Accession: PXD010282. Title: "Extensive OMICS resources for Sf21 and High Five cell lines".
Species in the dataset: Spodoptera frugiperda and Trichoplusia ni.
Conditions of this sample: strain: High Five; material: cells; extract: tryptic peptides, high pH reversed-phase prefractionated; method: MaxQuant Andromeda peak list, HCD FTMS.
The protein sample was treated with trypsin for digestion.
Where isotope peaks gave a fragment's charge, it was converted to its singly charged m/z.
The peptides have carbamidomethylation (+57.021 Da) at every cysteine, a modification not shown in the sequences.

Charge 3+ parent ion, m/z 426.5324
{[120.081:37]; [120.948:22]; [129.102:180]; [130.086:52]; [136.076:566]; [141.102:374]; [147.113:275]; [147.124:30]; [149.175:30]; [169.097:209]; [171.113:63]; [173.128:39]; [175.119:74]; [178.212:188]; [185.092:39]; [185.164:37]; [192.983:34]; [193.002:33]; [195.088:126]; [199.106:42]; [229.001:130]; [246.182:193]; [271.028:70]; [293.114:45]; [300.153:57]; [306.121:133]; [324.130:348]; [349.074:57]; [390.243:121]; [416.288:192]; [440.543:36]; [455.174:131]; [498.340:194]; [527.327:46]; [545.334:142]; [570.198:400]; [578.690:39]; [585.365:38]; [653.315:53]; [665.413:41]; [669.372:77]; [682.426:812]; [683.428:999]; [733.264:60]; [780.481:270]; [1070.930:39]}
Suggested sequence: HGEMDYEAVVK
Estimated confidence: 99%
Elemental formula: C55H84N14O19S | Theoretical neutral mass: 1276.5758 Da | Share of listed intensity explained: 40% | Backbone bonds with an ion: 9 of 10 | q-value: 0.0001
Marked peaks: 147.113 y1; 246.182 y2; 173.128 y3++; 416.288 y4; 545.334 y5; 195.088 b2; 324.130 b3; 455.174 b4; 570.198 b5; 733.264 b6; 129.102 y1-H2O; 130.086 y1-NH3; 527.327 y5-H2O; 306.121 b3-H2O; 136.076 imm(Y)